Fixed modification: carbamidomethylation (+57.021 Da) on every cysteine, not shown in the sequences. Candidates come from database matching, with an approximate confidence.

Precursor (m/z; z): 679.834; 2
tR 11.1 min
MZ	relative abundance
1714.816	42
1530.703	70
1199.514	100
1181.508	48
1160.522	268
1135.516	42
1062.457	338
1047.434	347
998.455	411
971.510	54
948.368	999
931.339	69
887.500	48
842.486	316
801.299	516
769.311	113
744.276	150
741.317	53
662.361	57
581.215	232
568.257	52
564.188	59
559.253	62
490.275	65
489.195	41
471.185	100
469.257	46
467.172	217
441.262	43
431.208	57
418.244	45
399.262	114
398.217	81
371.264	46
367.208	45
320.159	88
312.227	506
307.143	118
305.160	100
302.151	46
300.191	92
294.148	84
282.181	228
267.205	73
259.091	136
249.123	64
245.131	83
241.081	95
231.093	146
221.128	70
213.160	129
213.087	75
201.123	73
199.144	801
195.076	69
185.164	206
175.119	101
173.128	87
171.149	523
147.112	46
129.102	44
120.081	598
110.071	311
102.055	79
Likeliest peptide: VVLVFGYNCCK
Chance of being right: 0.99
Matched intensity: 56%
Precursor neutral mass: 1357.653 Da
Order not fixed by the main ion series: none
Ions assigned: imm(F) (120.08); y(1)-H2O (129.10); y(1) (147.11); a(2) (171.15); int(VL-CO) (185.16); b(2) (199.14); int(VL) (213.16); y(2) (307.14); b(3) (312.23); y(3) (467.17); y(4)-NH3 (564.19); y(4) (581.22); y(5) (744.28); y(6) (801.30); y(7)-NH3 (931.34); y(7) (948.37); y(8) (1047.43); y(9) (1160.52)

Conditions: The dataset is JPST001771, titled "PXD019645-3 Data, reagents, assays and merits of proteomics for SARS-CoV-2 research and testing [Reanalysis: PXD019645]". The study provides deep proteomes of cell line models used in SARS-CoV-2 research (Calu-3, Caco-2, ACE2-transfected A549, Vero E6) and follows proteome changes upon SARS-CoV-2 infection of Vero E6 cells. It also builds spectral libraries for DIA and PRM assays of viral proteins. The sample was digested using trypsin. The mass spectrometer used for acquisition was Orbitrap Fusion Lumos.